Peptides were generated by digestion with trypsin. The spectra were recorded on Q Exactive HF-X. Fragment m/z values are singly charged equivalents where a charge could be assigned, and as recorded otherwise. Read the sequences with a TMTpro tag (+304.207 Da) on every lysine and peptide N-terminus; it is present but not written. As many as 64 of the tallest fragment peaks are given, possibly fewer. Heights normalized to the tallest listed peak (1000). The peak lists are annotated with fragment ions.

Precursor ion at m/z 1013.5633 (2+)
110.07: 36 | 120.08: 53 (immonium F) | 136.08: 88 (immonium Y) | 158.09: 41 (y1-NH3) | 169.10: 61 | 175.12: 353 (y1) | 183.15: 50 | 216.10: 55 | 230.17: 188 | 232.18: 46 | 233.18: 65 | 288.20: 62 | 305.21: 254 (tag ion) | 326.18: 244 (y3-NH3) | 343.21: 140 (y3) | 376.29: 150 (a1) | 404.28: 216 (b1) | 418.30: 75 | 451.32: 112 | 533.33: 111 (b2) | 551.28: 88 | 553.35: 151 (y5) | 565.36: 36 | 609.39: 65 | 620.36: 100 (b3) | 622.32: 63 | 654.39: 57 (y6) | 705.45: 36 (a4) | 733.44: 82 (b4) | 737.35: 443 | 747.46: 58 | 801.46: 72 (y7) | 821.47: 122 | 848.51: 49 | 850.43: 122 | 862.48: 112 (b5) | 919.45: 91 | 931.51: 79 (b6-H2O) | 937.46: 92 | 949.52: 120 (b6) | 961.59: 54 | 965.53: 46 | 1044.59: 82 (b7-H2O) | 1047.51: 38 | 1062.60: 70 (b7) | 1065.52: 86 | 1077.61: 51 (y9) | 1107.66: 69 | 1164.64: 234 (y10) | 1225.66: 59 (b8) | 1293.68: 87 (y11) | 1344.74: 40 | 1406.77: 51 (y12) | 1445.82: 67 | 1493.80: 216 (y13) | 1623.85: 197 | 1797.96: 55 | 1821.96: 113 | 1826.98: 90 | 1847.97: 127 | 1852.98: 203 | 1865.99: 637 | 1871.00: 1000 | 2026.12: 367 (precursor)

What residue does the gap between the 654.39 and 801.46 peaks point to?
The distance between the peaks is 147.07, which fits the residue mass of phenylalanine (F), 147.07.

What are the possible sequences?
- VESLESLYFTPIPAR, 0.99

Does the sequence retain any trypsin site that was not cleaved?
No missed sites.